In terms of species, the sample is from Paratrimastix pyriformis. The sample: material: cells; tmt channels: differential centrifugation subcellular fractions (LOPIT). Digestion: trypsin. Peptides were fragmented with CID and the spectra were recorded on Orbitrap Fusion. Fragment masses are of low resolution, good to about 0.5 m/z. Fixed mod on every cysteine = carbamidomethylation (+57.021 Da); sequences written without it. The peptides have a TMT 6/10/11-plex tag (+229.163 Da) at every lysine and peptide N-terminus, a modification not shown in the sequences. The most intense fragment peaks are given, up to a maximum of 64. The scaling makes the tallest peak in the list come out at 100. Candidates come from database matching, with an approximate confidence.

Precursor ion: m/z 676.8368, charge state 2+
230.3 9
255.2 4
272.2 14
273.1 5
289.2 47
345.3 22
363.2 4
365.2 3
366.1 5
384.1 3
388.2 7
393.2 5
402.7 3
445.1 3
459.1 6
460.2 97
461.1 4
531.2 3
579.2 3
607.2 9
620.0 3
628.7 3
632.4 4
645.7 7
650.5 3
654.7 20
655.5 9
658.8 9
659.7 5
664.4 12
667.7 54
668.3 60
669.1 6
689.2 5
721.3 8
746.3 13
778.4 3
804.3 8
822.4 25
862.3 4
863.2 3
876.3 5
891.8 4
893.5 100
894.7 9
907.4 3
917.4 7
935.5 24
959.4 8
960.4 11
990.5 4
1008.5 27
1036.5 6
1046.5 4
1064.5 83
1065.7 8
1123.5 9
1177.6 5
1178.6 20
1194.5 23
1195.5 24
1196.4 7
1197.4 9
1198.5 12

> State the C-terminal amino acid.
R, arginine.

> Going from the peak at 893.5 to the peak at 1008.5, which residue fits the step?
Subtraction gives 115.0, which matches the residue mass of aspartate (D) (115.0).

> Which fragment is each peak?
289.2,y2 +NR
531.2,y4 +LE
632.4,y5 +T
689.2,y6 +G
746.3,y7 +G
893.5,y8 +F
1008.5,y9 +D
345.3,b1 +D
460.2,b2 +D
607.2,b3 +F
664.4,b4 +G
721.3,b5 +G
822.4,b6 +T
935.5,b7 +L
1064.5,b8 +E
1178.6,b9 +N
272.2,y2-17
990.5,y9-18
804.3,b6-18
917.4,b7-18
1046.5,b8-18
579.2,a3
1036.5,a8
668.3,precursor-18^2
461.1,b2 M+1

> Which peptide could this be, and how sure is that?
DDFGGTLENR - secure, 99%

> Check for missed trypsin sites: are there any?
Count: 0.